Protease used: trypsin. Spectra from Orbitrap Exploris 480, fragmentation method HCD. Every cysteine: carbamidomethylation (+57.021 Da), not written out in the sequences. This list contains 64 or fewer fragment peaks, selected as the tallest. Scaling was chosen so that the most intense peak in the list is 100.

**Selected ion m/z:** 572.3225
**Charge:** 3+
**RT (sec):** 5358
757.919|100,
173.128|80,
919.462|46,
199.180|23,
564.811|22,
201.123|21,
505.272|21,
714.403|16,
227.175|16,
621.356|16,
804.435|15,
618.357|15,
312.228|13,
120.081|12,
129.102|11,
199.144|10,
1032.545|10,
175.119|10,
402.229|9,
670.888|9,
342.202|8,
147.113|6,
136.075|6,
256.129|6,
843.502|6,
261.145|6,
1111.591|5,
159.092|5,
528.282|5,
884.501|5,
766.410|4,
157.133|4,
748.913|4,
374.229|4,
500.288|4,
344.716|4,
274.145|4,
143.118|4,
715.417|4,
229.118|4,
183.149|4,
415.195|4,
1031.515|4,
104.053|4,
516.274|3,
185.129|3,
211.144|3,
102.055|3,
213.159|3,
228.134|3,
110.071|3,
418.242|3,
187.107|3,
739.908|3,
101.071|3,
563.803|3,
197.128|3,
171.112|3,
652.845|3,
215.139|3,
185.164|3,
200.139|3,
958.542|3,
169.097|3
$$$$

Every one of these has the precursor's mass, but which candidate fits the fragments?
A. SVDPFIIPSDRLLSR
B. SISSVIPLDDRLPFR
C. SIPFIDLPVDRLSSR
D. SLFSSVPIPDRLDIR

It's B: SISSVIPLDDRLPFR. Counting the matched b and y ions gives 2 for A, 9 for B, 4 for C and 4 for D.

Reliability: 0.99
Fragment ions: y13++ = 757.919 | a2+ = 173.128 | y9++ = 564.811 | b2+ = 201.123 | y12++ = 714.403 | y10++ = 621.356 | imm. F = 120.081 | y1+ = 175.119 | y6++ = 402.229 | y11++ = 670.888 | y9-NH3+ = 1111.591 | y13-H2O++ = 748.913 | y5++ = 344.716 | int(LD) = 229.118 | int(IP-CO) = 183.149 | int(IP) = 211.144 | int(VI) = 213.159 | int(SV) = 187.107 | int(VI-CO) = 185.164 | int(SV-H2O) = 169.097
Likely co-fragmented peptide: ILDWLSVSGR, charge 2, m/z 573.32; its peaks: b2+ = 227.175 | b3+ = 342.202 | y4+ = 418.242 | y5+ = 505.272 | b4+ = 528.282 | y6+ = 618.357 | y7+ = 804.435 | y8+ = 919.462 | y9+ = 1032.545